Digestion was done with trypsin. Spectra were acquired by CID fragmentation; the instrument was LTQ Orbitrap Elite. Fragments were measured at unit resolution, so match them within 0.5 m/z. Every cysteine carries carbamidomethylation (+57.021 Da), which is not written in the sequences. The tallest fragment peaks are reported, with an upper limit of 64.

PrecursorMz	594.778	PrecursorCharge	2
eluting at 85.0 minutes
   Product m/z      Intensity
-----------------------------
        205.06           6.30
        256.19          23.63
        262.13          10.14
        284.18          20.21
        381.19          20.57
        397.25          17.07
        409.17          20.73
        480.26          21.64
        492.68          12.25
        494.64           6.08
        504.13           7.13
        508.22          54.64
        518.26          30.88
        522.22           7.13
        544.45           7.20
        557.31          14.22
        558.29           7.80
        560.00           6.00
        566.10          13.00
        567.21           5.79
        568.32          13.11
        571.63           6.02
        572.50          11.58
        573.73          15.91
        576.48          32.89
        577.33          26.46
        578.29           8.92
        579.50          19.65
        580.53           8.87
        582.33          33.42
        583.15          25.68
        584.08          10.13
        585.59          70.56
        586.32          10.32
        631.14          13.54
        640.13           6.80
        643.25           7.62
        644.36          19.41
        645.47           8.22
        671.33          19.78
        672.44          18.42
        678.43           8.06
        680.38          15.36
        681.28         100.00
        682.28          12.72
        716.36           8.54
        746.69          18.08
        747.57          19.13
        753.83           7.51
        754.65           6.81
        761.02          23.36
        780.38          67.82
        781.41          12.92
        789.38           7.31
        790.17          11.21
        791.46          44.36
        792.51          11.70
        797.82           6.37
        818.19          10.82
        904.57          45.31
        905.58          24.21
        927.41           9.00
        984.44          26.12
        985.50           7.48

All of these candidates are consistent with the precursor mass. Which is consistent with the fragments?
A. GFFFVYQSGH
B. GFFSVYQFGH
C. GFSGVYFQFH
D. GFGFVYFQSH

Result: D, GFGFVYFQSH. Ion types: b and y; matched: 5 for A, 4 for B, 5 for C and 13 for D.

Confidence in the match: high, 99%
Fragment ions: {"b(2)": 205.06, "b(3)": 262.13, "a(4)": 381.19, "b(4)": 409.17, "a(5)": 480.26, "y(8)++": 492.68, "b(5)": 508.22, "y(4)": 518.26, "prec-H2O++": 585.59, "a(6)": 643.25, "b(6)": 671.33, "y(5)": 681.28, "y(5) M+1": 682.28, "y(6)": 780.38, "y(6) M+1": 781.41, "y(7)": 927.41, "y(8)": 984.44, "y(8) M+1": 985.50}